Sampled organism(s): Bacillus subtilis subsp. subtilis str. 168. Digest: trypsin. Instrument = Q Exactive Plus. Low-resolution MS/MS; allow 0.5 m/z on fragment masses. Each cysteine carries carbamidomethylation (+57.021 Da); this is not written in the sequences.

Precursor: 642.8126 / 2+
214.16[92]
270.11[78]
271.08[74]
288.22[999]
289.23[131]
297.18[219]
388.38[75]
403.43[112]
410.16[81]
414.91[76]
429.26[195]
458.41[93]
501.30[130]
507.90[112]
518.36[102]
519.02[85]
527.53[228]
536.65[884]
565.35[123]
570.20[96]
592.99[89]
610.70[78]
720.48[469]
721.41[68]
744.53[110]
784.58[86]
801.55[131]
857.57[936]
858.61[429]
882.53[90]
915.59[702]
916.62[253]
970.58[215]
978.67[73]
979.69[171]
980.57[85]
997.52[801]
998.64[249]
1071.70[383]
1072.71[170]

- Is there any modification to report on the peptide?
  No, none.

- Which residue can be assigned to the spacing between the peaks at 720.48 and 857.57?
  Delta = 137.09; match: histidine (H) (residue mass 137.06).

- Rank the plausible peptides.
  NVTIHSDDDLR - 99%

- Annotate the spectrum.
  {"288.22": "y2", "857.57": "y7", "536.65": "y9(2+)", "997.52": "b9", "720.48": "y6", "858.61": "y7 13C", "1071.70": "y9", "998.64": "b9 13C", "527.53": "y9-H2O(2+)", "297.18": "b3-H2O", "970.58": "y8", "429.26": "y7(2+)", "1072.71": "y9 13C", "501.30": "y4-NH3", "565.35": "b5", "403.43": "y3", "518.36": "y4", "214.16": "b2", "882.53": "b8", "410.16": "b4-H2O", "270.11": "y2-H2O", "721.41": "y6 13C"}

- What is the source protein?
  Uncharacterized ABC transporter ATP-binding protein YhaQ (yhaQ, C0SPB4), residues 224 to 234.

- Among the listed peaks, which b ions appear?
  b2, b5, b8 and b9.